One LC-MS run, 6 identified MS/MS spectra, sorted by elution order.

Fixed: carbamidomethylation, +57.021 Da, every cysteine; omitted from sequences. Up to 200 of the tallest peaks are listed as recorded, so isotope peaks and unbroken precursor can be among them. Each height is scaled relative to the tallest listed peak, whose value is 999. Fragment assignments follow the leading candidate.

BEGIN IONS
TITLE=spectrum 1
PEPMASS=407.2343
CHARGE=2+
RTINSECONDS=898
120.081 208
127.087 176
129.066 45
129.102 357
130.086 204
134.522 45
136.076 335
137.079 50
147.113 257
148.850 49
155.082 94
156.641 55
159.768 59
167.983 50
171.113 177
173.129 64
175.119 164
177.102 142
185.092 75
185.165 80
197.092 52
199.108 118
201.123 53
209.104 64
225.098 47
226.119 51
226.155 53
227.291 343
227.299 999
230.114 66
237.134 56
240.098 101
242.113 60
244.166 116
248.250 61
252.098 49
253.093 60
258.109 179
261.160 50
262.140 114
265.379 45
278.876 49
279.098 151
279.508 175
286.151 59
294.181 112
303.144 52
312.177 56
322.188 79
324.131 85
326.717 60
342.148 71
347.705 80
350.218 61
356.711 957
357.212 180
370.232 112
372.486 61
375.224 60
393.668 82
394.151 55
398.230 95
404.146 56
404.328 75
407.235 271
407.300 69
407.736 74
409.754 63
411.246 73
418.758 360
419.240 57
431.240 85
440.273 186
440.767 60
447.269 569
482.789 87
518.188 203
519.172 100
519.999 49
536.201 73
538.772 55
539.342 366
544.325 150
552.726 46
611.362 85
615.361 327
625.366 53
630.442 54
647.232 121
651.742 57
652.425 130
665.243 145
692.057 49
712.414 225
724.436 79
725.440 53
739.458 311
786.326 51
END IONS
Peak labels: y1 147.113; y2 294.181; y3 431.240; y4 544.325; y5 615.361; y6 712.414; y6²⁺ 356.711; b2 199.108; y1-H2O 129.102; y1-NH3 130.086; a2 171.113; precursor-H2O²⁺ 398.230; precursor²⁺ 407.235; internal ALH 322.188; internal PALH 419.240; imm F 120.081; y6²⁺ isotope 357.212; precursor²⁺ isotope 407.736
Candidate sequences: {"TPALHFK": 0.99}
PTMs: none | Monoisotopic mass: 812.4545 Da | Residues the ladder does not order: none
Looks chimeric with: QEYDEAGPSIVHRK/4 at m/z 407.96, with b2 258.109; y3 440.273; b4 536.201; y4 539.342; y5 652.425; b5 665.243; y6 739.458

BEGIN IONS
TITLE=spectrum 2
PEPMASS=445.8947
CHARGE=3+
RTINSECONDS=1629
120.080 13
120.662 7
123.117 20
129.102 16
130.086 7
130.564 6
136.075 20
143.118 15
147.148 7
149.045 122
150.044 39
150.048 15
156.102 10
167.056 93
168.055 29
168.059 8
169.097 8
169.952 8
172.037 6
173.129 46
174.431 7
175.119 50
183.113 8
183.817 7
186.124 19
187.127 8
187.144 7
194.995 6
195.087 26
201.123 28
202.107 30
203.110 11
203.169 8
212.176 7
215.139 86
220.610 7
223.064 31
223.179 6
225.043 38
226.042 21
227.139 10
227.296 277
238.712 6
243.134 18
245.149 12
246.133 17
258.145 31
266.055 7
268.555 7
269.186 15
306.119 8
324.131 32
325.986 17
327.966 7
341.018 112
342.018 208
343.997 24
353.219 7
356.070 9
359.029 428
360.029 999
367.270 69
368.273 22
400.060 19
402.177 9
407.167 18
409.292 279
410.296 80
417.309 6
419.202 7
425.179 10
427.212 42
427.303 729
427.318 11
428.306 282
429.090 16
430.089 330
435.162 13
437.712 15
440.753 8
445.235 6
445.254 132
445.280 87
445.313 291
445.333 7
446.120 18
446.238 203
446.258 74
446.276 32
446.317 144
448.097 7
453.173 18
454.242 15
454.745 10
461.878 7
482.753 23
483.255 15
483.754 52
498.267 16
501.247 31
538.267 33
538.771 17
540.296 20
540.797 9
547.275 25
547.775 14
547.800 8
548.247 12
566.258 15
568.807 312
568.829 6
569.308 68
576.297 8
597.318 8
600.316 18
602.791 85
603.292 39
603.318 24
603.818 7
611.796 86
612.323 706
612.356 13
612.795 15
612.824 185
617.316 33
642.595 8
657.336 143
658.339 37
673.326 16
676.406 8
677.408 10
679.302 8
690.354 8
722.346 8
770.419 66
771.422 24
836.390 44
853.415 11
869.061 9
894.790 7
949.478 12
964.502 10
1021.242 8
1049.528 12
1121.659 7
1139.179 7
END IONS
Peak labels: y1 175.119; y3 501.247; y4 600.316; y5 657.336; y6 770.419; y7²⁺ 454.242; y8 964.502; y8²⁺ 482.753; y9²⁺ 547.275; y10²⁺ 611.796; b2 243.134; b5 566.258; y9-H2O²⁺ 538.267; y10-H2O²⁺ 602.791; b5-H2O 548.247; a2 215.139; imm Y 136.075; y7²⁺ isotope 454.745; y8²⁺ isotope 483.255; y9-H2O²⁺ isotope 538.771; y9²⁺ isotope 547.775; y10-H2O²⁺ isotope 603.292; y5 isotope 658.339; y6 isotope 771.422
Candidate sequences: {"IEEGHIGVYYR": 0.90}
PTMs: none | Monoisotopic mass: 1334.6619 Da | Residues the ladder does not order: none

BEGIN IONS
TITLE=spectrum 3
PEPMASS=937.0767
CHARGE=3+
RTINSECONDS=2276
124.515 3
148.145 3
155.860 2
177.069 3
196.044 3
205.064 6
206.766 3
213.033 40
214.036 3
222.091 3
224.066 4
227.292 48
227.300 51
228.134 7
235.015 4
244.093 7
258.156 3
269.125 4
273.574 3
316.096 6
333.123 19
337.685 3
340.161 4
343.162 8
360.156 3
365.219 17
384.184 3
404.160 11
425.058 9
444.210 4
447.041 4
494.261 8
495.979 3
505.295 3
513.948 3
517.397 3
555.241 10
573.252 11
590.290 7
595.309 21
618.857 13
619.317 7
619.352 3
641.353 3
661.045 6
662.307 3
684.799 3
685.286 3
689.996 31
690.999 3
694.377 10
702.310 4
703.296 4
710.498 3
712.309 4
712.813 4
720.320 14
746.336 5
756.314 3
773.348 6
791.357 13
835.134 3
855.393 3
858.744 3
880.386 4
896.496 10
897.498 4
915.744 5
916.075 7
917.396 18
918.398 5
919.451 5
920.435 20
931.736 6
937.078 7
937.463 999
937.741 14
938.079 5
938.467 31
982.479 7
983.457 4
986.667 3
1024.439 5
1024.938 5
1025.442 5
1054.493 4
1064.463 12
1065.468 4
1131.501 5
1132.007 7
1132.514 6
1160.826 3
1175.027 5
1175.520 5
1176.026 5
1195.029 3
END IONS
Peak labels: y5 590.290; y8 917.396; y9 1064.463; y12²⁺ 712.309; y15²⁺ 880.386; y18²⁺ 1024.439; y20²⁺ 1131.501; y21²⁺ 1175.027; b2 205.064; b3 333.123; b4 404.160; y22-NH3²⁺ 1195.029; b3-CH4SO 269.125; b3-NH3 316.096; b4-CH4SO 340.161; b14-H2O²⁺ 684.799; a2 177.069; precursor-CH4SO³⁺ 915.744; precursor³⁺ 937.078; internal PFD 360.156; y12²⁺ isotope 712.813; precursor-CH4SO³⁺ isotope 916.075; y8 isotope 918.398; y18²⁺ isotope 1024.938; y18²⁺ 2nd isotope 1025.442; y9 isotope 1065.468; y20²⁺ isotope 1132.007; y20²⁺ 2nd isotope 1132.514; y21²⁺ isotope 1175.520; y21²⁺ 2nd isotope 1176.026
Candidate sequences: {"M[+15.9949]GQAGSTISNSHAQPFDFPDDNQNSK": 0.90}
PTMs: oxidation on M1 | Monoisotopic mass: 2808.2045 Da | Residues the ladder does not order: M1-G2, T7-I8, S9-S11, H12-Q14, P15-D17, P19-D21, N22-K26

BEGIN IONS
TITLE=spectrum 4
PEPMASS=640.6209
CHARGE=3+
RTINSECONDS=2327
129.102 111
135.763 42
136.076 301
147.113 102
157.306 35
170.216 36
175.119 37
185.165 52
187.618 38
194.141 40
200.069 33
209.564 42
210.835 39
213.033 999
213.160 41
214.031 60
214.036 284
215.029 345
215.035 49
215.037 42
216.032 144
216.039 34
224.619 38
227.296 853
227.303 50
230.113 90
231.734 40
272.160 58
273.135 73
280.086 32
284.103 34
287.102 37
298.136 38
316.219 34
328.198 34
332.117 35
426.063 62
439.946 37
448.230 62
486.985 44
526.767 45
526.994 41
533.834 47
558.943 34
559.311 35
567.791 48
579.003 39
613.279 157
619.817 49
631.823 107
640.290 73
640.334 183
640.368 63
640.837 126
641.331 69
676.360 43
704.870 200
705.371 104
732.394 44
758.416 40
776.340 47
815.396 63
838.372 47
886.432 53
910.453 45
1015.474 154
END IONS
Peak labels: y1 147.113; y6 815.396; y7 886.432; y8 1015.474; b5 613.279; b6 776.340; y1-H2O 129.102; b4-H2O 448.230; b4-H2O²⁺ 224.619; b5-H2O²⁺ 298.136; imm Y 136.076
Candidate sequences: {"HVQTM[+15.9949]YEEAYNDYLK": 0.90}
PTMs: oxidation on M5 | Monoisotopic mass: 1918.8407 Da | Residues the ladder does not order: H1-M5, Y10-L14

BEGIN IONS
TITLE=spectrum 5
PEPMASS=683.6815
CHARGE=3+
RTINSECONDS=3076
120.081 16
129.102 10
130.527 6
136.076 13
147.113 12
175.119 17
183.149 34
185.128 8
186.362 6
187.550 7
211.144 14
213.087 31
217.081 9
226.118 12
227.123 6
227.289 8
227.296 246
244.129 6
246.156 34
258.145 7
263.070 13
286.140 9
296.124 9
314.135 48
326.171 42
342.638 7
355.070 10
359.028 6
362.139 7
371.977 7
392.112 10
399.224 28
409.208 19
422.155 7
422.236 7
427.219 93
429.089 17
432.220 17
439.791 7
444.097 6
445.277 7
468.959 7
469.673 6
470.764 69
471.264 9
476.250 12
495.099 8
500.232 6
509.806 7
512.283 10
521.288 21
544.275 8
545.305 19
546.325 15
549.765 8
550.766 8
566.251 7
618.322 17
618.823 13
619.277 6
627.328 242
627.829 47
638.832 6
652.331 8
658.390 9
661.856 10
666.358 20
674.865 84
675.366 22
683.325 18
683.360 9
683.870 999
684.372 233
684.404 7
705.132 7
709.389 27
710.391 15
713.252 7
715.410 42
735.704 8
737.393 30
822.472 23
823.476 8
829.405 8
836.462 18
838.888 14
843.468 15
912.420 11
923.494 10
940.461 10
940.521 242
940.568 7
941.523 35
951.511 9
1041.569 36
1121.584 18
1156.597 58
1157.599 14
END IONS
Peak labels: y1 147.113; y4 445.277; y5 546.325; y6 709.389; y7 822.472; y8 951.511; b6 666.358; b7 737.393; b8 836.462; b9²⁺ 476.250; b10²⁺ 549.765; y1-H2O 129.102; y2-NH3 258.145; imm Y 136.076; y6 isotope 710.391; y7 isotope 823.476
Candidate sequences: {"SLHTLNAVDM[+15.9949]ELYTGLQK": 0.90}
PTMs: oxidation on M10 | Monoisotopic mass: 2048.0248 Da | Residues the ladder does not order: S1-N6, G15-Q17
Looks chimeric with: LPDTPQGLLGEAR/2 at m/z 683.87, with y1 175.119; b2 211.144; y2 246.156; b3 326.171; b4 427.219; y4 432.220; y5 545.305; b6 652.331; y6 658.390; y7 715.410; y8 843.468; y9 940.521; y10 1041.569; b11 1121.584; y11 1156.597

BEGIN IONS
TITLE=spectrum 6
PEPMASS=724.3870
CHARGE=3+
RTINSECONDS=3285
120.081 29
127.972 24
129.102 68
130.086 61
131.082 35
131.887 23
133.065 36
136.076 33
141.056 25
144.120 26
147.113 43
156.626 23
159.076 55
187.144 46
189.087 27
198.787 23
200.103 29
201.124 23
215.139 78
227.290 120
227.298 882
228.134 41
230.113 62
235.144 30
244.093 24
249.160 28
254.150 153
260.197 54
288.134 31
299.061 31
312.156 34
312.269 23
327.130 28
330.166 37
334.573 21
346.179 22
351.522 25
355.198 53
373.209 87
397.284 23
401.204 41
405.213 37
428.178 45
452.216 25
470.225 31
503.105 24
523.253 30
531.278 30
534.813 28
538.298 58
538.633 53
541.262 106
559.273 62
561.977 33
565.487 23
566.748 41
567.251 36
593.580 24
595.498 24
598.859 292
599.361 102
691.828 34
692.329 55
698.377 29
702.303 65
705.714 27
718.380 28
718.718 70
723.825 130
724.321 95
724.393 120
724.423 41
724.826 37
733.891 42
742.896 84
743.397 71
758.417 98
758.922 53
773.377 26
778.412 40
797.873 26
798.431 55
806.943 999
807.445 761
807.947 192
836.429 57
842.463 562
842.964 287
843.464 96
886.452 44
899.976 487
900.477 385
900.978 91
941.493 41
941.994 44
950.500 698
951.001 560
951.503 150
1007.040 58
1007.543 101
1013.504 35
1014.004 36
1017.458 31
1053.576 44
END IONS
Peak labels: y1 147.113; y10²⁺ 598.859; y13²⁺ 758.417; y14²⁺ 806.943; y15²⁺ 842.463; y16²⁺ 899.976; y17²⁺ 950.500; y18²⁺ 1007.040; b2 159.076; b4 373.209; b6 559.273; y1-H2O 129.102; y1-NH3 130.086; y14-NH3²⁺ 798.431; y17-H2O²⁺ 941.493; b3-H2O 254.150; b4-H2O 355.198; b5-H2O 470.225; b6-H2O 541.262; a2 131.082; a6 531.278; precursor-H2O³⁺ 718.380; internal TI-CO 187.144; internal TI 215.139; internal ITD-H2O 312.156; internal ITD 330.166; internal ITDA 401.204; imm F 120.081; y10²⁺ isotope 599.361; precursor-H2O³⁺ isotope 718.718; y13²⁺ isotope 758.922; y14²⁺ isotope 807.445; y14²⁺ 2nd isotope 807.947; y15²⁺ isotope 842.964; y15²⁺ 2nd isotope 843.464; y16²⁺ isotope 900.477; y16²⁺ 2nd isotope 900.978; y17-H2O²⁺ isotope 941.994; y17²⁺ isotope 951.001; y17²⁺ 2nd isotope 951.503; y18²⁺ isotope 1007.543
Candidate sequences: {"GTITDAPGFDPLRDAEVLRK": 0.90}
PTMs: none | Monoisotopic mass: 2170.1382 Da | Residues the ladder does not order: G1-T2, G8-D10, P11-R19

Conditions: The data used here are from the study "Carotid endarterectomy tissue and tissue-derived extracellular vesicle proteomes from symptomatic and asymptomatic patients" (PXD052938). The sample under study is from Homo sapiens. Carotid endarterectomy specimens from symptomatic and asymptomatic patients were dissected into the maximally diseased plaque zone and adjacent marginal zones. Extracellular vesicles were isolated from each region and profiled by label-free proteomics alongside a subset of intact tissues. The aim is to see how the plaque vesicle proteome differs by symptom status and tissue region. Proteolytic enzyme: trypsin. Run on Orbitrap Exploris 480, fragmented with HCD.